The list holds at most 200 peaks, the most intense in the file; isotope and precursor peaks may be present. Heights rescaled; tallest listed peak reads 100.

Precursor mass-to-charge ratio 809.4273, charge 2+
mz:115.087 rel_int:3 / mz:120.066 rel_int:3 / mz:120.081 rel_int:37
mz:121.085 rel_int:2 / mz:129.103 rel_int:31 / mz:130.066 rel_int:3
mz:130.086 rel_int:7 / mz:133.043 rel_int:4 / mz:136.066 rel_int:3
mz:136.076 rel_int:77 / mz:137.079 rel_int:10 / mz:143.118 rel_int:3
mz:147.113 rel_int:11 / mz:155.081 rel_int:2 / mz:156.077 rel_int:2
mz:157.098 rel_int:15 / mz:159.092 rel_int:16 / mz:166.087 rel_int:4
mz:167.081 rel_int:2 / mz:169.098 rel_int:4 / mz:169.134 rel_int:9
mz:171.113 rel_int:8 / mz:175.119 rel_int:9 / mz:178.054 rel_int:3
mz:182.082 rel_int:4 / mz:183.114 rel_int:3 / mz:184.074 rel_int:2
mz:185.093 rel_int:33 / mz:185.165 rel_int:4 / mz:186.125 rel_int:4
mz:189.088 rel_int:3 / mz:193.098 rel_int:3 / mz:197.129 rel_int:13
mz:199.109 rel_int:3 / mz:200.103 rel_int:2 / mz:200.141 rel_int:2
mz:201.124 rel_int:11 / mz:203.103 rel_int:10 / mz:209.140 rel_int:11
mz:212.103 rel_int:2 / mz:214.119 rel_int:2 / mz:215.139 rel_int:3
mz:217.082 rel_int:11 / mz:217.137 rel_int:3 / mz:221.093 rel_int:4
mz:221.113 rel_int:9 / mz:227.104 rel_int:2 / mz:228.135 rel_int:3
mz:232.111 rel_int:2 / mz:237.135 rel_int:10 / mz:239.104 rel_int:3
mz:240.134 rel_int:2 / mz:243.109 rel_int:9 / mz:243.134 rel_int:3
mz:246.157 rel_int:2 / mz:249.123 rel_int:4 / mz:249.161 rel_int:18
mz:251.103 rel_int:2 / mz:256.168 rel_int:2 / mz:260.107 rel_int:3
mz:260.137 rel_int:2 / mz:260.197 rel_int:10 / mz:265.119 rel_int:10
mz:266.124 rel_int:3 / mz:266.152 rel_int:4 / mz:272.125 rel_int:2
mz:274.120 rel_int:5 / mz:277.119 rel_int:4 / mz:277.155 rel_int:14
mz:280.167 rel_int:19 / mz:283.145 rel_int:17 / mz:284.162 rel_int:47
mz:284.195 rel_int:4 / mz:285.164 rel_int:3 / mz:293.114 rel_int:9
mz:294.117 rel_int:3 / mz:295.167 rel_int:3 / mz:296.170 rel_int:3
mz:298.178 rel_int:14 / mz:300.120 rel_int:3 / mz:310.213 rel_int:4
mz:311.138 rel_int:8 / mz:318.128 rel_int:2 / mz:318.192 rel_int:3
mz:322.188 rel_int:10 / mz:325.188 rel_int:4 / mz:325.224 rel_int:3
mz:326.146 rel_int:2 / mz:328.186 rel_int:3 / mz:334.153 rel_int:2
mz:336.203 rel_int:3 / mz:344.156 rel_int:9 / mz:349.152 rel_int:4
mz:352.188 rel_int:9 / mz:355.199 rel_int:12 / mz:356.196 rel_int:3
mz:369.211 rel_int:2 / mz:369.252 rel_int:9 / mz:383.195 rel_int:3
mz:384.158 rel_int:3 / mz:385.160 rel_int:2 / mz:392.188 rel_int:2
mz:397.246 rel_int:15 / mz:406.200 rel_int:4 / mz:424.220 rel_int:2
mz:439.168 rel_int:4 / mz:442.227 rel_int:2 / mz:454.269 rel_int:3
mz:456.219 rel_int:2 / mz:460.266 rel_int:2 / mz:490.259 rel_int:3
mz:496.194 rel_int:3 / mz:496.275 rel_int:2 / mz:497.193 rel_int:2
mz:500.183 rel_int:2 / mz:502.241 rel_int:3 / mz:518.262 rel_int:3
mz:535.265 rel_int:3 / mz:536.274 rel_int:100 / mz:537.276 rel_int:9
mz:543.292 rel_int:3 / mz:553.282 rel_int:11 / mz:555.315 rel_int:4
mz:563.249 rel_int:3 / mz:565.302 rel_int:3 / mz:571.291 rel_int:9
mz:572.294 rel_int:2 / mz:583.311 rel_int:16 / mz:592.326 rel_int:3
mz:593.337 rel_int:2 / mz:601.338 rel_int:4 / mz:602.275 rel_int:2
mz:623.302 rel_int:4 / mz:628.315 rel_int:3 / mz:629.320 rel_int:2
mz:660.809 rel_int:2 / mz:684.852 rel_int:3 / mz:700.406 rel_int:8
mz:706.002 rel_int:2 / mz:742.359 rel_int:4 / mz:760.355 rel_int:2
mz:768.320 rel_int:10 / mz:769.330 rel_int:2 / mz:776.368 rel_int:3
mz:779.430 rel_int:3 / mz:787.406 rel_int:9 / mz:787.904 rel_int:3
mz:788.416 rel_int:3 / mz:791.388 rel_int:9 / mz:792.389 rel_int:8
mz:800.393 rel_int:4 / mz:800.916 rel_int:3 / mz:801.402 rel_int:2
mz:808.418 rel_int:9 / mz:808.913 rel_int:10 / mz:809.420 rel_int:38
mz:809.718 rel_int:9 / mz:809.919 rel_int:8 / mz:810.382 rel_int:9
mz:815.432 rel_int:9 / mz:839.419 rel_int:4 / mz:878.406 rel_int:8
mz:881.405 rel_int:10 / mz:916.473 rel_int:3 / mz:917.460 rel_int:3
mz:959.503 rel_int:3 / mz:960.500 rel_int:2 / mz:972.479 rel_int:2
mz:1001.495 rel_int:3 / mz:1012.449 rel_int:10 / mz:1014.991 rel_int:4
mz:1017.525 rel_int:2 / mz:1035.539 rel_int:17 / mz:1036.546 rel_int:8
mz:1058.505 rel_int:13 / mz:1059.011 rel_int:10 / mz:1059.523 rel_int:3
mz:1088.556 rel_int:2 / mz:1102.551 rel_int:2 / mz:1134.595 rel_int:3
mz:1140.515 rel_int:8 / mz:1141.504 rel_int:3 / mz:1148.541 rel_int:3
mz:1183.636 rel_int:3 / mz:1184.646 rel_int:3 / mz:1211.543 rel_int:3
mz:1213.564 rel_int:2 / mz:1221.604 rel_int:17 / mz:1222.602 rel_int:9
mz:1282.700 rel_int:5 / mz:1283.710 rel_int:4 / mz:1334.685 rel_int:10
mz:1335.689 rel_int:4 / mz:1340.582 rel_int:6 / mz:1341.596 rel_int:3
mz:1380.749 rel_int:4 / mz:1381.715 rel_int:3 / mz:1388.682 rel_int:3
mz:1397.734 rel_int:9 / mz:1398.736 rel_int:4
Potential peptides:
1. SPVLGEPVKFEVDTT (prob. 99%)
Chemical formula: C73H116N16O25
Calculated mass: 1616.8298 Da
Error: +6.4 ppm
Matched intensity: 29%
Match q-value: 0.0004
Taxon: Nematostella vectensis
Observed mass: 1616.840 Da
Identified fragments: y1 at 120.066, Imm-F at 120.081, Imm-F isotope at 121.085, a2 at 157.098, b2-H2O at 167.081, b2 at 185.093, y2-H2O at 203.103, y2 at 221.113, a3 at 256.168, b3-H2O at 266.152, b3 at 284.162, b3 isotope at 285.164, internal PVL at 310.213, y3-H2O at 318.128, internal PVK at 325.224, a4 at 369.252, internal GEPV at 383.195, b4 at 397.246, b5 at 454.269, internal PVLGE at 496.275, a6 at 555.315, b6-H2O at 565.302, b6 at 583.311, b11^2 at 592.326, internal PVKFE at 601.338, internal PVKFEV at 700.406, b8 at 779.430, parent-NH3^2 at 800.916, parent^2 at 809.420, parent^2 isotope at 809.919, y7 at 839.419, y9-H2O at 1017.525, y9 at 1035.539, y9 isotope at 1036.546, b11 at 1183.636, b11 isotope at 1184.646, y11 at 1221.604, y11 isotope at 1222.602, b12 at 1282.700, b12 isotope at 1283.710, y12 at 1334.685, y12 isotope at 1335.689, b13 at 1397.734, b13 isotope at 1398.736

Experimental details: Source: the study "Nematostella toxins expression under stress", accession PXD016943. Origin (species): Nematostella vectensis. Sample details: material: whole polyps (3 females pooled); strain: North Carolina population; treatment: control (20 °C, normal conditions). Digestion: trypsin. MS2 spectra: HCD, acquired on Q Exactive.